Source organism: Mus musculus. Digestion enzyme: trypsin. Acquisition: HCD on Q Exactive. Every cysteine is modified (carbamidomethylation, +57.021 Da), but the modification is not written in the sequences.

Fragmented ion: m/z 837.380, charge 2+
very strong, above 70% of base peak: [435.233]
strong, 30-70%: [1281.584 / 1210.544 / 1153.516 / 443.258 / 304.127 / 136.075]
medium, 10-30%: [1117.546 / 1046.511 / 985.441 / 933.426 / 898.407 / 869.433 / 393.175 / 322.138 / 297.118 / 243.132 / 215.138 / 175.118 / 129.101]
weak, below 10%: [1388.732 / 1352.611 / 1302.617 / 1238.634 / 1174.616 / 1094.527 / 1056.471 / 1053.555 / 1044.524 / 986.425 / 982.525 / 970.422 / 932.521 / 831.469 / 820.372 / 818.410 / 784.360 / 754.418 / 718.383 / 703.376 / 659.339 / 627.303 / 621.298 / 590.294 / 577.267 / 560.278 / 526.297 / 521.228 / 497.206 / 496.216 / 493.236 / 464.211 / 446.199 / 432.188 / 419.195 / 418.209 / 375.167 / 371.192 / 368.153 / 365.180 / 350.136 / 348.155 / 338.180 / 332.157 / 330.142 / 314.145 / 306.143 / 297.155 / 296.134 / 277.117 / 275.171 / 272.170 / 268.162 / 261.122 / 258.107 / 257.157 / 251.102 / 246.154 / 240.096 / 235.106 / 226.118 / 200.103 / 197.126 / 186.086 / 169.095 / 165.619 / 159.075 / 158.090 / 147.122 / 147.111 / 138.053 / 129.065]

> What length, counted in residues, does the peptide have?
Its length is 16 residues.

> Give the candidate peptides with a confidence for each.
1) ASYAAGPASNYADPYR | 99%

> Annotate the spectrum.
  175.118 y1
  338.180 y2
  435.233 y3
  621.298 y5
  784.360 y6
  898.407 y7
  985.441 y8
  1056.471 y9
  1153.516 y10
  577.267 y10++
  1210.544 y11
  1281.584 y12
  1352.611 y13
  159.075 b2
  322.138 b3
  393.175 b4
  464.211 b5
  521.228 b6
  158.090 y1-NH3
  418.209 y3-NH3
  304.127 b3-H2O
  375.167 b4-H2O
  446.199 b5-H2O
  365.180 a4
  493.236 a6
  129.065 internal AG
  169.095 internal PA
  200.103 internal AAG
  226.118 internal AGP
  235.106 internal YA
  251.102 internal SY
  261.122 internal PY
  297.155 internal AAGP
  306.143 internal YAA
  136.075 Y immonium
Probably mixed in: LEQGQAIDDLM(ox)PAQK (2+, m/z 836.91): y1 147.111, b2 243.132, y2 275.171, b3 371.192, y4 443.258, y5 590.294, b6 627.303, y6 703.376, y8 933.426, y9 1046.511, y10 1117.546